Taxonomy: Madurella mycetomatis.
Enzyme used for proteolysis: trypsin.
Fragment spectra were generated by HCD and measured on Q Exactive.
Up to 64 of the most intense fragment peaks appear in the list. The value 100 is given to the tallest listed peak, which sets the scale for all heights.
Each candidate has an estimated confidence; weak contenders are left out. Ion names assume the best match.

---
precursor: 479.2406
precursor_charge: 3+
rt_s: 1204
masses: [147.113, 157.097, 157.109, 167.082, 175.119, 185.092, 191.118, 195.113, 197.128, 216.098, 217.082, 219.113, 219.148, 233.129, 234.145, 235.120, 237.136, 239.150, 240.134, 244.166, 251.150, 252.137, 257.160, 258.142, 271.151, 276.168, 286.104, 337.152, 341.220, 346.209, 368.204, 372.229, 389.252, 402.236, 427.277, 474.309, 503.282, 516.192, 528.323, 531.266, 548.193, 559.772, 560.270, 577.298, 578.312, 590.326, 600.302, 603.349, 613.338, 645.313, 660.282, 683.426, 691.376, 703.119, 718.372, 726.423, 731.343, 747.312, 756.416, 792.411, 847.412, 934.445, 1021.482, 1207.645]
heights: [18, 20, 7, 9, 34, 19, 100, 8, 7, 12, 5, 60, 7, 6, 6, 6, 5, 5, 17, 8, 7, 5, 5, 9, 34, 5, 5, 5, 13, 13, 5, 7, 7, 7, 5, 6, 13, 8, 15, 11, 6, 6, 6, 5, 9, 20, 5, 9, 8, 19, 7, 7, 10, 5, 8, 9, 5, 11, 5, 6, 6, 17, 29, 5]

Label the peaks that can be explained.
[(147.113, "y(1) +K"), (346.209, "y(3) +AQ"), (474.309, "y(4) +K"), (603.349, "y(5) +E"), (718.372, "y(6) +D"), (847.412, "y(7) +E"), (934.445, "y(8) +S"), (1021.482, "y(9) +S"), (559.772, "y(10)++ +P"), (219.113, "b(2) +AF"), (645.313, "b(12)++"), (257.160, "y(2)-H2O"), (258.142, "y(2)-NH3"), (600.302, "y(11)-H2O++"), (191.118, "a(2)"), (516.192, "int. PSSED"), (560.270, "y(10)++ isotope")]

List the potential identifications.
{"AFVPSSEDEKAQK": "firm, 99%"}

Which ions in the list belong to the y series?
y1, y3, y4, y5, y6, y7, y8, y9 and y10.

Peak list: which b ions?
b2 and b12.